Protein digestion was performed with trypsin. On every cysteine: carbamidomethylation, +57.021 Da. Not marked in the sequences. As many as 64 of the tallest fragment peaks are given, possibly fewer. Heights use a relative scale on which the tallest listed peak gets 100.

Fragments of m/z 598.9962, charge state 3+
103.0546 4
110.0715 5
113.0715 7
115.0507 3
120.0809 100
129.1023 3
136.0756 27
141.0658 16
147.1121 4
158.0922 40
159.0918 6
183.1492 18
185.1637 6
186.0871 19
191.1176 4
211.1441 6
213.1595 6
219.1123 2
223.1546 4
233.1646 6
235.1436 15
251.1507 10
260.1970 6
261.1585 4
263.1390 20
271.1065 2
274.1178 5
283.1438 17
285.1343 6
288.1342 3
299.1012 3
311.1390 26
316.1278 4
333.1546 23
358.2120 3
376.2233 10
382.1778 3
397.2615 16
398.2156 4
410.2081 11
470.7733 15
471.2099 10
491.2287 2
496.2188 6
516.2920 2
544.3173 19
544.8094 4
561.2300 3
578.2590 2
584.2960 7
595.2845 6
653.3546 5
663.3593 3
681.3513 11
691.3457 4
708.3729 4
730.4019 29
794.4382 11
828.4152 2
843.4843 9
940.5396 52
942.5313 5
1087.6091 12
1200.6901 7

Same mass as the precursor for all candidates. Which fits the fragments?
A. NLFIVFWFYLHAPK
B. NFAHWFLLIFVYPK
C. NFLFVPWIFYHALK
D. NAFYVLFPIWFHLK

D

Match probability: 99%
Peak assignments: 120.08 (immonium F), 940.54 (y7), 158.09 (a2), 730.40 (y5), 136.08 (immonium Y), 311.14 (internal-FY), 333.15 (b3), 263.14 (internal-YV), 186.09 (b2), 544.32 (y4), 183.15 (internal-PI-CO), 283.14 (internal-FY-CO), 235.14 (internal-YV-CO), 470.77 (y7²⁺), 1087.61 (y8), 681.35 (internal-PIWFH), 794.44 (internal-PIWFHL), 410.21 (internal-FYV), 251.15 (internal-HL), 471.21 (internal-WFH), 376.22 (internal-YVL), 843.48 (y6), 1200.69 (y9), 584.30 (internal-IWFH), 185.16 (internal-VL-CO), 496.22 (b4), 285.13 (internal-FH), 211.14 (internal-PI), 595.28 (b5), 213.16 (internal-VL), 260.20 (y2), 233.16 (internal-LF-CO), 159.09 (immonium W), 110.07 (immonium H), 223.15 (internal-HL-CO), 316.13 (b3-NH3), 147.11 (y1), 691.35 (b6-NH3), 398.22 (internal-FHL), 191.12 (internal-AF-CO), 708.37 (b6), 261.16 (internal-LF), 382.18 (internal-AFY), 129.10 (y1-H2O), 358.21 (internal-LFP), 219.11 (internal-AF), 578.26 (b5-NH3)